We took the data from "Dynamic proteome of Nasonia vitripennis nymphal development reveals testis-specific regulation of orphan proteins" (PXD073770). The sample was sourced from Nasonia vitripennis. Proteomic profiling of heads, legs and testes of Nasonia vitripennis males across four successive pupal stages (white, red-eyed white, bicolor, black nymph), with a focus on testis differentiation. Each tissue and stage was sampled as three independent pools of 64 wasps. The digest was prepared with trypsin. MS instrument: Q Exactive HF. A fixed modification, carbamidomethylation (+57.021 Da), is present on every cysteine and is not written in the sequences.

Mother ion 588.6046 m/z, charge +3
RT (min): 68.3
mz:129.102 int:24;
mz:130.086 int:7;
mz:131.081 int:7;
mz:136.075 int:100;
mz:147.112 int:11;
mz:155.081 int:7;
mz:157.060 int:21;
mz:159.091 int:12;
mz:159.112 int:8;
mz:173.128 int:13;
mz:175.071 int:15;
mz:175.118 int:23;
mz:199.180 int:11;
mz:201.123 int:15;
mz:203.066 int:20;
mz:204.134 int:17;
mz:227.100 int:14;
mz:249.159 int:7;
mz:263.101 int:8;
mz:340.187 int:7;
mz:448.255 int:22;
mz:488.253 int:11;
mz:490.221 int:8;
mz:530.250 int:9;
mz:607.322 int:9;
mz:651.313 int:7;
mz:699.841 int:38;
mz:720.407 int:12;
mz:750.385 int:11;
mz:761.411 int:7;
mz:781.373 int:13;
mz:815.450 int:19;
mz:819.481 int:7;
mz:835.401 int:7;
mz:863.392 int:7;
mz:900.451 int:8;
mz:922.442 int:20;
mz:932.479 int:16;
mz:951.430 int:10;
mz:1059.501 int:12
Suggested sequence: SDYPELHSSWNPFGK
Confidence: high
Other possibilities: nothing close
Elemental formula: C81H110N20O25
Theoretical neutral mass: 1762.7951 Da
Precursor error: -1.8 ppm
Matched intensity: 59%
Bond coverage: 9 of 14
Fragment matches: 147.112 (y1+ +K) | 204.134 (y2+ +G) | 448.255 (y4+ +PF) | 835.401 (y7+ +SWN) | 922.442 (y8+ +S) | 1059.501 (y9+ +H) | 530.250 (y9++) | 651.313 (y11++ +EL) | 699.841 (y12++ +P) | 781.373 (y13++ +Y) | 203.066 (b2+ +SD) | 129.102 (y1-H2O+) | 130.086 (y1-NH3+) | 175.071 (a2+) | 227.100 (PE internal) | 340.187 (PEL internal) | 136.075 (imm Y) | 159.091 (imm W)